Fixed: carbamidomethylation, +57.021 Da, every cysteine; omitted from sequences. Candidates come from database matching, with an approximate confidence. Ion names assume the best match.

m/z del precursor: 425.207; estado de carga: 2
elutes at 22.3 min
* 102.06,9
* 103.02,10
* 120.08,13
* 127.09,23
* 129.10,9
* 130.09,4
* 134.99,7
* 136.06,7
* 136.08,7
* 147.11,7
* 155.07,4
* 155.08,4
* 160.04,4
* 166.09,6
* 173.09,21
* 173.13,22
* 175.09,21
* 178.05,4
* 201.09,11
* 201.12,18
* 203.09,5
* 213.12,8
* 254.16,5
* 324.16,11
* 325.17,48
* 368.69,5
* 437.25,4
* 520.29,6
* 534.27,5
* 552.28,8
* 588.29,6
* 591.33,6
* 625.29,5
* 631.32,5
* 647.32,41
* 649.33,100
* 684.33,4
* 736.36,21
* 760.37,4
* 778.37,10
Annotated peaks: y1 at 147.11; y4 at 520.29; y5 at 649.33; y5++ at 325.17; y6 at 778.37; b2 at 201.09; y1-H2O at 129.10; y1-NH3 at 130.09; y5-H2O at 631.32; y6-H2O at 760.37; a2 at 173.09; imm E at 102.06
Top hit: AEEEIMK
Est. probability: 0.40
Alternatives: AEEMLEK (confidence 0.15); anything else (confidence 0.45)
The evidence is split between these peptides.

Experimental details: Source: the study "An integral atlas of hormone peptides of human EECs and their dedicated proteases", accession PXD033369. Sampled organism(s): Homo sapiens. Lysates: urea lysis, methanol/chloroform peptide extraction; supernatants acidified. Reduction/alkylation, Oasis HLB SPE. Nano-LC C18 (Poroshell 50 cm), 95 min gradient, Orbitrap Exploris 480 DDA, stepped HCD. Sample details: genotype: PCSK1 and PCSK2 double knockout. enzyme=trypsin. Recorded on Orbitrap Exploris 480.